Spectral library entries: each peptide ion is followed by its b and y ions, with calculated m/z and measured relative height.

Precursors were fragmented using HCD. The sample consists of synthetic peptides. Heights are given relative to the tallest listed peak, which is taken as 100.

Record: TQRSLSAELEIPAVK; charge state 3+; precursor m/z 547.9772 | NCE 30
(147.11 9) y1 / (207.64 6) y4 2+ / (230.11 3) b2 / (246.18 11) y2 / (317.22 4) y3 /
(337.19 4) b6 2+ / (372.70 5) b7 2+ / (385.24 11) y7 2+ / (386.21 4) b3 / (414.27 100) y4 /
(437.22 16) b8 2+ / (473.25 4) b4 / (493.77 4) b9 2+ / (527.36 42) y5 / (586.33 16) b5 /
(656.40 63) y6 / (673.36 22) b6 / (706.91 5) y13 2+ / (744.40 41) b7 / (769.48 45) y7 /
(770.94 1) y14 2+ / (873.44 79) b8 / (898.52 13) y8 / (969.56 5) y9 / (986.53 8) b9 /
(1056.59 3) y10 / (1115.57 10) b10

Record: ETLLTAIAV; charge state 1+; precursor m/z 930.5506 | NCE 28
(189.12 3) y2 / (231.10 8) b2 / (302.21 5) y3 / (344.18 35) b3 / (457.27 22) b4 /
(474.29 5) y5 / (558.31 20) b5 / (629.35 100) b6 / (742.43 31) b7 / (813.47 14) b8

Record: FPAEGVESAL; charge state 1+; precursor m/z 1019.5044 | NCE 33
(132.10 5) y1 / (203.14 11) y2 / (245.13 92) b2 / (290.17 9) y3 / (316.17 62) b3 /
(419.21 7) y4 / (445.21 100) b4 / (502.23 60) b5 / (601.30 74) b6 / (730.34 59) b7 /
(817.37 15) b8 / (872.44 33) y9 / (888.41 18) b9

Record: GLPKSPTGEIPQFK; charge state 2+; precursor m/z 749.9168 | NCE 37
(147.11 7) y1 / (171.11 5) b2 / (268.17 1) b3 / (294.18 28) y2 / (422.24 3) y3 /
(483.29 9) b5 / (508.77 4) y9 2+ / (519.29 100) y4 / (616.34 3) y11 2+ / (632.38 9) y5 /
(664.86 6) y12 2+ / (818.44 7) y7 / (867.46 4) b9 / (919.49 5) y8 / (980.54 4) b10 /
(1016.54 26) y9 / (1103.57 20) y10 / (1231.67 4) y11 / (1328.72 1) y12

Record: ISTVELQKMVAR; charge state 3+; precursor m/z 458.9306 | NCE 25
(175.12 1) y1 / (201.12 11) b2 / (246.16 1) y2 / (345.22 2) y3 / (423.25 4) y7 2+ /
(450.26 3) b8 2+ / (476.26 3) y4 / (487.78 7) y8 2+ / (537.31 12) y9 2+ / (587.83 51) y10 2+ /
(604.36 4) y5 / (631.35 100) y11 2+ / (732.42 5) y6 / (845.50 4) y7 / (974.55 5) y8

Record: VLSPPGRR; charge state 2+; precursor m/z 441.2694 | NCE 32
(175.12 37) y1 / (213.16 47) b2 / (243.15 10) y4 2+ / (291.68 100) y5 2+ / (300.19 10) b3 /
(335.19 100) y6 2+ / (391.74 31) y7 2+ / (485.29 26) y4 / (582.35 39) y5 / (669.38 44) y6 /
(707.42 5) b7 / (782.46 7) y7